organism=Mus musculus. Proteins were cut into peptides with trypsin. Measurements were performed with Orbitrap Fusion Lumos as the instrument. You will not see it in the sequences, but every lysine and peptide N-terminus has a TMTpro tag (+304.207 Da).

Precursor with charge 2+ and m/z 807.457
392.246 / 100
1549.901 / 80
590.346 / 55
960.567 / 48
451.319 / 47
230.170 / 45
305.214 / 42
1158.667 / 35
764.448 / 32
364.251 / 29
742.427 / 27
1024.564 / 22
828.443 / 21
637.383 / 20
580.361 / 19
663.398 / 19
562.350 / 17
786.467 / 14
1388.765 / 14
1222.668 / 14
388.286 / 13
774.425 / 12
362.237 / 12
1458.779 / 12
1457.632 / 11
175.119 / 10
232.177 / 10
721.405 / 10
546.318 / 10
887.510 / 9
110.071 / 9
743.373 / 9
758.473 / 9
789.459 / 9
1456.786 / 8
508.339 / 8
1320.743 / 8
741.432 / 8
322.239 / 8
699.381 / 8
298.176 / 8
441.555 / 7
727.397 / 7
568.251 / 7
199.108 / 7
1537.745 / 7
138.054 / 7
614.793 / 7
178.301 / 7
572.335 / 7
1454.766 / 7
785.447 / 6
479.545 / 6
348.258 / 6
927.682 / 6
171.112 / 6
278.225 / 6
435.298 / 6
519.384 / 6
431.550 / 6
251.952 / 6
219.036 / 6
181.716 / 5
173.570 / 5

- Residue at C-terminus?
  That is lysine (K).

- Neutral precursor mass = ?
  From (m/z − 1.00728) × 2 we get 1612.899 Da.

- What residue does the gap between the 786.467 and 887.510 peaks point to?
  Here the gap is 101.043, a match for threonine (T) with its residue mass of 101.048.

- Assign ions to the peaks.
  451.319: y1 +K
580.361: y2 +E
727.397: y3 +M[+15.9949]
828.443: y4 +T
1024.564: y6 +PV
1222.668: y8 +PT
392.246: b1 +S
590.346: b3 +PT
786.467: b5 +PV
887.510: b6 +T
663.398: y3-64
764.448: y4-64
960.567: y6-64
1158.667: y8-64
572.335: b3-18
364.251: a1
562.350: a3
758.473: a5
298.176: int(TPV)
305.214: whole tag

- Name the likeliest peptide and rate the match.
  SPTPVTM[+15.9949]EK
Estimated confidence: 0.99